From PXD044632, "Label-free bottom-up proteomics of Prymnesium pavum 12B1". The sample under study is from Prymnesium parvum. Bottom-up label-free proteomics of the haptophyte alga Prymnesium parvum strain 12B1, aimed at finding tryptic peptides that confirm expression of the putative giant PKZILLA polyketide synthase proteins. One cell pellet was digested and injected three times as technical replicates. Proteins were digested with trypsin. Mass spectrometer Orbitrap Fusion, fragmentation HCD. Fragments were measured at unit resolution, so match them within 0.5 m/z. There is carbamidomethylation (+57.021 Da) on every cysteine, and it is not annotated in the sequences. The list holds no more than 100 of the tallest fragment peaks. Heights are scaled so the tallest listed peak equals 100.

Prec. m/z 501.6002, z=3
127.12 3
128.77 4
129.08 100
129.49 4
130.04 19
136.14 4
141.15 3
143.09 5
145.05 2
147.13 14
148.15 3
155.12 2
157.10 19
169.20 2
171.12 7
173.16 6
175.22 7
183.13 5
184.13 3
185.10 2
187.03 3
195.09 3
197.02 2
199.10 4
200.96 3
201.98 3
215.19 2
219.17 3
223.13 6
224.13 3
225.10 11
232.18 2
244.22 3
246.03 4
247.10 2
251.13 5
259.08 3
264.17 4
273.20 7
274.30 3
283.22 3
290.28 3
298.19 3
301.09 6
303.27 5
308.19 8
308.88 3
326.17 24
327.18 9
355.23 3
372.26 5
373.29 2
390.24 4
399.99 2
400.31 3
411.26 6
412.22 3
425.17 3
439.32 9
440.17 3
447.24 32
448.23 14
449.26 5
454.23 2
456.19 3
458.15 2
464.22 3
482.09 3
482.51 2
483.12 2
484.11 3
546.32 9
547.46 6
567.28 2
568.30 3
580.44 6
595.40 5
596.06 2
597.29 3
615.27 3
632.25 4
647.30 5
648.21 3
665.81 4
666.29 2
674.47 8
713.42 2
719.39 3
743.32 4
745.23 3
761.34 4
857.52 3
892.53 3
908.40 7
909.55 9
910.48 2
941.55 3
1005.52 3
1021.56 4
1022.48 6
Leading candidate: GVTSHIFNTVGSGVK (firm, 99%)
Mods: none; Chemical formula: C66H107N19O21; Precursor error: -6.7 ppm
Peak identities: {"a2 or y1-H2O": 129.08, "y1": 147.13, "b2": 157.10, "y3": 303.27, "y4": 390.24, "y5": 447.24, "b5-H2O": 464.22, "y6": 546.32, "b6": 595.40, "y7": 647.30, "y8": 761.34, "y9": 908.40, "y10": 1021.56}